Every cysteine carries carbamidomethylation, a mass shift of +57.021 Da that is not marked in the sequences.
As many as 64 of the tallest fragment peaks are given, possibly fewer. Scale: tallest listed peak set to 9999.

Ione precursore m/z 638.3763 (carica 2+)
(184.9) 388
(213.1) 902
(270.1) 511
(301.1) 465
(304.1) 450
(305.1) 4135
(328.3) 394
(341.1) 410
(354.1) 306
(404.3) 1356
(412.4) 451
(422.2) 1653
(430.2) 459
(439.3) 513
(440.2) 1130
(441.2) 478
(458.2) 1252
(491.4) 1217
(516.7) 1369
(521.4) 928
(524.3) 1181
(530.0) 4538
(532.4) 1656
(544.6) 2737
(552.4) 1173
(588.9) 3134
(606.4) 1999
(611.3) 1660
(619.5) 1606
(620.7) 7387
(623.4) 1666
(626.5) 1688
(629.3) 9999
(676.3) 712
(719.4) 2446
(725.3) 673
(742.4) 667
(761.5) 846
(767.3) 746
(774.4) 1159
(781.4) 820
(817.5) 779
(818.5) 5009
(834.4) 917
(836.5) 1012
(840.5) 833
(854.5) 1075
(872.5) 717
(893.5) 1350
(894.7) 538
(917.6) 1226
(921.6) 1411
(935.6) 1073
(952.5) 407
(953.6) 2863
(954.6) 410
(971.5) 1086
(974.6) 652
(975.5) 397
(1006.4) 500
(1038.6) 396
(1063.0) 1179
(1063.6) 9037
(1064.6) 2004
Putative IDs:
- LGSTVVDLSVPGK[Label:2H(4)], 99%
Modifications: a SILAC label on K13 | Formula: C56H94[2H]4N14O19 | Precursor mass error: -0.3 ppm | Cleavages seen: 6 of 12 | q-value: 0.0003 | Protein match: Threonylcarbamoyl-AMP synthase (YRDC, Q86U90) | Residues: 236-248 | Taxon: Homo sapiens | Neutral mass: 1274.738 Da | Residues whose order the peaks leave open: L1-T4, D7-L8, P11-K13
Fragment annotation:
(184.9) 388 [none]
(213.1) 902 [none]
(270.1) 511 [none]
(301.1) 465 [none]
(304.1) 450 [none]
(305.1) 4135 [y3]
(328.3) 394 [none]
(341.1) 410 [b4-H2O]
(354.1) 306 [none]
(404.3) 1356 [y4]
(412.4) 451 [none]
(422.2) 1653 [none]
(430.2) 459 [a5]
(439.3) 513 [none]
(440.2) 1130 [b5-H2O]
(441.2) 478 [none]
(458.2) 1252 [b5]
(491.4) 1217 [y5]
(516.7) 1369 [none]
(521.4) 928 [none]
(524.3) 1181 [none]
(530.0) 4538 [none]
(532.4) 1656 [none]
(544.6) 2737 [none]
(552.4) 1173 [none]
(588.9) 3134 [none]
(606.4) 1999 [none]
(611.3) 1660 [none]
(619.5) 1606 [none]
(620.7) 7387 [none]
(623.4) 1666 [none]
(626.5) 1688 [none]
(629.3) 9999 [parent-H2O^2+]
(676.3) 712 [none]
(719.4) 2446 [y7]
(725.3) 673 [none]
(742.4) 667 [none]
(761.5) 846 [none]
(767.3) 746 [none]
(774.4) 1159 [none]
(781.4) 820 [none]
(817.5) 779 [none]
(818.5) 5009 [y8]
(834.4) 917 [none]
(836.5) 1012 [none]
(840.5) 833 [none]
(854.5) 1075 [b9-H2O]
(872.5) 717 [b9]
(893.5) 1350 [none]
(894.7) 538 [none]
(917.6) 1226 [y9]
(921.6) 1411 [none]
(935.6) 1073 [none]
(952.5) 407 [none]
(953.6) 2863 [b10-H2O]
(954.6) 410 [b10-H2O M+1]
(971.5) 1086 [b10]
(974.6) 652 [none]
(975.5) 397 [none]
(1006.4) 500 [none]
(1038.6) 396 [none]
(1063.0) 1179 [none]
(1063.6) 9037 [none]
(1064.6) 2004 [none]

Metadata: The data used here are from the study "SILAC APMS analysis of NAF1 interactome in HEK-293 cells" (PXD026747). The sample under study is from Homo sapiens. Sample conditions: strain: Flp-In T-REx 293; material: cells; time: 3 h induction. Peptides were produced with trypsin as the protease. These spectra were measured on LTQ Orbitrap Elite. Fragment m/z values are accurate only to about 0.5.